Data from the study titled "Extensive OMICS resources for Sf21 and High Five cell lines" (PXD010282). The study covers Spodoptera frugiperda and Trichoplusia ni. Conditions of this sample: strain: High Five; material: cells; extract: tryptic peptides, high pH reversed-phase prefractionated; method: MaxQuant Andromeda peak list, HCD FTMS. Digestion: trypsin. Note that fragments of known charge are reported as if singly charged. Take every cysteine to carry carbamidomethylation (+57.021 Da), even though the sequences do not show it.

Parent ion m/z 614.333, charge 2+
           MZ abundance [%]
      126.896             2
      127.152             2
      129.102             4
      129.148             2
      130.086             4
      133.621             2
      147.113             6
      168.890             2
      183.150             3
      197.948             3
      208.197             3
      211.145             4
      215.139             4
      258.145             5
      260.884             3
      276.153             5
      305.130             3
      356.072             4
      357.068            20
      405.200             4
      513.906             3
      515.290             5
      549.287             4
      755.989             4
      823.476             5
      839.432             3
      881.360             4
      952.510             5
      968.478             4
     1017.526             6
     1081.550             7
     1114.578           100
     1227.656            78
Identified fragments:
y9	1114.578
parent	1227.656
b9	1081.550
y1	147.113
y8	1017.526
b8	952.510
b7	823.476
y2-H2O	258.145
y2	276.153
b2	211.145
y9-NH3++	549.287
y1-NH3	130.086
y1-H2O	129.102
y3	405.200
a2	183.150
Best hit: IPLLRDDEEK
Confidence: 99%
Mods: none
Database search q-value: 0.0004